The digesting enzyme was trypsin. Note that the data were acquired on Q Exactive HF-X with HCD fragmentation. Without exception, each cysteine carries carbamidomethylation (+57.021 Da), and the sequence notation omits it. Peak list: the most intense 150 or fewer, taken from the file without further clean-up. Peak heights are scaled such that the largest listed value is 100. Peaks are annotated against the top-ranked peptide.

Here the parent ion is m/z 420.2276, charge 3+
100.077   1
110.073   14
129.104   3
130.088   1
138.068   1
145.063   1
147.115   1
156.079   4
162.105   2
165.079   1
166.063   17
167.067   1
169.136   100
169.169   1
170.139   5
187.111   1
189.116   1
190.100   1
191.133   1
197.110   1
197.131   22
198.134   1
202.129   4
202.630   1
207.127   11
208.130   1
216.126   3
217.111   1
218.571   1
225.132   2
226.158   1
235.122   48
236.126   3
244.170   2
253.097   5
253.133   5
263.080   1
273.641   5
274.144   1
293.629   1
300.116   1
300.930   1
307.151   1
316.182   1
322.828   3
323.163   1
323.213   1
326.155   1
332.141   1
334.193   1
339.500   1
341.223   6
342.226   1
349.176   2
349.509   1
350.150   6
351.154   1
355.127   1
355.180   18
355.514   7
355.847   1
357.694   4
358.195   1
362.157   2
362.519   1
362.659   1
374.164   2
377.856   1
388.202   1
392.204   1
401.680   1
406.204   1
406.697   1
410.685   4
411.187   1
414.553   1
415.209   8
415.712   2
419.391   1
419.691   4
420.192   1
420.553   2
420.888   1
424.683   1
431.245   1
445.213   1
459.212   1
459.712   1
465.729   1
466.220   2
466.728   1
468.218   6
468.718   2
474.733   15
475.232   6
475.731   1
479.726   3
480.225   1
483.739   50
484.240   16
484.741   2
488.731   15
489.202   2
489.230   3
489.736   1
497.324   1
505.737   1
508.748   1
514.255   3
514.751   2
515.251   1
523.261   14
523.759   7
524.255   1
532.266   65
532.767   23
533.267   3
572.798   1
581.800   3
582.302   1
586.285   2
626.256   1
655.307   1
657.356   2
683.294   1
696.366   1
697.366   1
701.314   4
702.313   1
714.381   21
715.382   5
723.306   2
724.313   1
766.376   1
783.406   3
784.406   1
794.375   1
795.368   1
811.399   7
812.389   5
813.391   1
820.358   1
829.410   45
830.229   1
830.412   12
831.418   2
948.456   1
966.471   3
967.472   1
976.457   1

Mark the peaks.
147.115 y1 +K; 244.170 y2 +P; 341.223 y3 +P; 497.324 y4 +R; 657.356 y5 +C; 714.381 y6 +G; 357.694 y6(2+); 197.131 b2 +PV; 431.245 b4 +PH; 216.126 b4(2+); 129.104 y1-H2O; 130.088 y1-NH3; 226.158 y2-H2O; 323.213 y3-H2O; 349.176 y6-NH3(2+); 811.399 y7-NH3; 406.204 y7-NH3(2+); 948.456 y8-NH3; 474.733 y8-NH3(2+); 523.261 y9-NH3(2+); 572.798 y10-NH3(2+); 169.136 a2; 414.553 parent-NH3(3+); 334.193 VPH internal; 374.164 GCR internal; 110.073 imm. H; 170.139 a2 M+1; 198.134 b2 M+1; 342.226 y3 M+1; 358.195 y6(2+) M+1; 475.232 y8-NH3(2+) M+1; 475.731 y8-NH3(2+) M+2; 523.759 y9-NH3(2+) M+1; 715.382 y6 M+1

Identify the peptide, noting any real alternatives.
PVPHNGCRPPK
Conf.: secure

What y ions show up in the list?
y1, y2, y3, y4, y5 and y6.